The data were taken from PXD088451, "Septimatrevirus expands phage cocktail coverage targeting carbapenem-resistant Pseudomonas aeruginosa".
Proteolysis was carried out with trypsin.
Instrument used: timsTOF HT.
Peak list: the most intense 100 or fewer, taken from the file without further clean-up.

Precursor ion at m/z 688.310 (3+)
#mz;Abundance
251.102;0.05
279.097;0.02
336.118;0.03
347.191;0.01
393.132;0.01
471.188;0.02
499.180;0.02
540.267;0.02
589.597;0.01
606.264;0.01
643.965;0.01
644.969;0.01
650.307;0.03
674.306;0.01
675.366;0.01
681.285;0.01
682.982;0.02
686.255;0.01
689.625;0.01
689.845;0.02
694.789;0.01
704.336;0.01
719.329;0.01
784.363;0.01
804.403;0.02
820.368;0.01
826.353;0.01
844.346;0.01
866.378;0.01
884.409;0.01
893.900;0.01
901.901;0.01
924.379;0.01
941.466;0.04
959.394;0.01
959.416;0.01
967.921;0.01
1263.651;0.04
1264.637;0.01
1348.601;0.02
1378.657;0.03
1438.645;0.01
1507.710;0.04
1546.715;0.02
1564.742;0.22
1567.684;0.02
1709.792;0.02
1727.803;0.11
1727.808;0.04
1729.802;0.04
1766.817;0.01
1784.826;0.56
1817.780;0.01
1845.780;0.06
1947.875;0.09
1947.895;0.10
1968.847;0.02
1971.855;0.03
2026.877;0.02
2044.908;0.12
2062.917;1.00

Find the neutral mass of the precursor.
(m/z − 1.00728) × 3 = 2061.908 Da.

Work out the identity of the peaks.
347.191 y3, 675.366 y6, 804.403 y7, 941.466 y8, 1263.651 y11, 1378.657 y12, 1507.710 y13, 1564.742 y14, 1727.803 y15, 1784.826 y16, 1947.875 y17, 279.097 b2, 336.118 b3, 499.180 b4, 694.789 b12++, 1845.780 b16, 1546.715 y14-H2O, 1709.792 y15-H2O, 1766.817 y16-H2O, 884.409 y16-NH3++, 686.255 b12-NH3++, 251.102 a2, 471.188 a4, 2062.917 parent

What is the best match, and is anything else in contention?
N(+0.98)YGYGEDGKHHETNLEAK
Estimated probability: 98%

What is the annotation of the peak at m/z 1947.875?
That's y17 at m/z 1947.875, in other words the last 17 residues (YGYGEDGKHHETNLEAK), charge 1+.